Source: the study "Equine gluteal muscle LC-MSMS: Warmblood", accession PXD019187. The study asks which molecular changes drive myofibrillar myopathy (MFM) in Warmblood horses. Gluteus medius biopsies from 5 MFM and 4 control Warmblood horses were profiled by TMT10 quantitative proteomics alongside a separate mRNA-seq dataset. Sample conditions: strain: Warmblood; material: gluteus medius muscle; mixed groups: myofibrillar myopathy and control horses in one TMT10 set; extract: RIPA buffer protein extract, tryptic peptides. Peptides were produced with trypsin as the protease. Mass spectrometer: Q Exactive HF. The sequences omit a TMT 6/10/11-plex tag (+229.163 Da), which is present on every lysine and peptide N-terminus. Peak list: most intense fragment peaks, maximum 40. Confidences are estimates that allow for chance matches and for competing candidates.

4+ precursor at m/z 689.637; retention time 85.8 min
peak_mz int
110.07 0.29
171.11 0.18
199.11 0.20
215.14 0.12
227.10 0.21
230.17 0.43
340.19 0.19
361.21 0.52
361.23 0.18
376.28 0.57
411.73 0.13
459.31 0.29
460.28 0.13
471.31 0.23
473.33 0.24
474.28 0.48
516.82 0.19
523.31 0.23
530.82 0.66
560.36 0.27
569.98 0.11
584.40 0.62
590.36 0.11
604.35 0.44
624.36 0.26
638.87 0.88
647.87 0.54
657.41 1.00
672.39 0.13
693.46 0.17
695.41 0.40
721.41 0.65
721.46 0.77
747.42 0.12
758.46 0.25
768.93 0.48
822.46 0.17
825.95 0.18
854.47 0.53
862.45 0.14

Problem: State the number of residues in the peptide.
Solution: 21 residues in total.

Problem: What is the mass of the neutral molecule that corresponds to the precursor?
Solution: 2754.519 Da, obtained as 4 × (m/z − 1.00728).

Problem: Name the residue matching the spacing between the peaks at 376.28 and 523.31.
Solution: It works out to 147.03, which fits methionine (M) with oxidation (residue mass 147.04).

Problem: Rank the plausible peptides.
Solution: GIALHPELFSIENGLLTPTM[Oxidation]K
Match probability: 0.99

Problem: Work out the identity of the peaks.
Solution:
376.28 → y1
523.31 → y2
624.36 → y3
721.41 → y4
361.21 → y4²⁺
822.46 → y5
411.73 → y5²⁺
471.31 → b3
584.40 → b4
721.46 → b5
361.23 → b5²⁺
474.28 → b7²⁺
530.82 → b8²⁺
604.35 → b9²⁺
647.87 → b10²⁺
768.93 → b12²⁺
825.95 → b13²⁺
854.47 → b14²⁺
459.31 → y2-CH4SO
560.36 → y3-CH4SO
657.41 → y4-CH4SO
758.46 → y5-CH4SO
638.87 → b10-H2O²⁺
695.41 → b11-H2O²⁺
693.46 → a5
171.11 → int GL
199.11 → int TP
215.14 → int LT
227.10 → int PE
340.19 → int PEL
110.07 → Imm-H
230.17 → intact tag

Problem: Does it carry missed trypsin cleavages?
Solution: No.

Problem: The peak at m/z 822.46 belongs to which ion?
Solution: The m/z 822.46 peak is y5, meaning the last 5 residues (TPTMK), charge 1+.